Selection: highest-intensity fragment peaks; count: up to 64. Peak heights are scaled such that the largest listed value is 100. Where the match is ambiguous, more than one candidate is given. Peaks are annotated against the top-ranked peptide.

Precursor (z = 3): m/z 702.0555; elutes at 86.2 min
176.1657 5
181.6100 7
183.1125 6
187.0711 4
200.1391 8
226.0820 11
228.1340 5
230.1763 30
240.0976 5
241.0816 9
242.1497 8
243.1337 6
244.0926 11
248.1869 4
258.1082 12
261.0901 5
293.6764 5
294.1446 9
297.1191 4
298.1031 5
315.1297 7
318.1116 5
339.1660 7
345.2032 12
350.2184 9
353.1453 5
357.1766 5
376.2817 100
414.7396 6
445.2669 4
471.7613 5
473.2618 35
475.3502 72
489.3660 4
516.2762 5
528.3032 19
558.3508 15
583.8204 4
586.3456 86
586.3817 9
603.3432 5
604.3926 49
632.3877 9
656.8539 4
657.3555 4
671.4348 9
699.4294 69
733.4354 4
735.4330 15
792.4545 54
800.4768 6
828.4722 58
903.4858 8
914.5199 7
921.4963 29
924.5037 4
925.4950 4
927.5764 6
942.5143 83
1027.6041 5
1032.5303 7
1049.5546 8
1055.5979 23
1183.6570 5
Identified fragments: 376.28 [y1], 475.35 [y2], 604.39 [y3], 735.43 [y4], 792.45 [y5], 921.50 [y6], 1049.55 [y7], 345.20 [b1], 473.26 [b2], 586.35 [b3], 699.43 [b4], 828.47 [b5], 942.51 [b6], 1055.60 [b7], 1183.66 [b8], 586.38 [y3-H2O], 903.49 [y6-H2O], 1032.53 [y7-NH3], 516.28 [y7-H2O^2], 924.50 [b6-H2O], 925.50 [b6-NH3], 445.27 [a2], 558.35 [a3], 671.43 [a4], 800.48 [a5], 914.52 [a6], 1027.60 [a7], 187.07 [internal EG], 200.14 [internal NL-CO], 226.08 [internal EN-H2O], 228.13 [internal NL], 240.10 [internal QE-H2O], 242.15 [internal QL], 243.13 [internal LE], 244.09 [internal EN], 258.11 [internal QE], 261.09 [internal ME], 297.12 [internal QEG-H2O], 315.13 [internal QEG], 318.11 [internal EGM], 339.17 [internal LEN-H2O], 357.18 [internal LEN]
Top hit: [+229.1629]-DQLLENLQEGMEVK[+229.1629] - 99%
PTMs: a TMT 6/10/11-plex tag on the N-terminus and a TMT 6/10/11-plex tag on K14 | Elemental formula: C85[13C]8H156N20[15N]2O30S | Theoretical neutral mass: 2103.1288 Da | Error: +7.6 ppm | Bonds covered: 13 of 13 | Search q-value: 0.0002 | Protein match: Small ribosomal subunit protein bS1 (rpsA, P0AG69) | Position in protein: 183-196

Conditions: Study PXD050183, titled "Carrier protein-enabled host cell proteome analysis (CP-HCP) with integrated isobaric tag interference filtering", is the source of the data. Organism(s): Escherichia coli. Experimental condition: strain: DH5-alpha; material: cell lysate digest; medium: LB broth. Digestion: trypsin. Instrument: Orbitrap Fusion; fragmentation: HCD.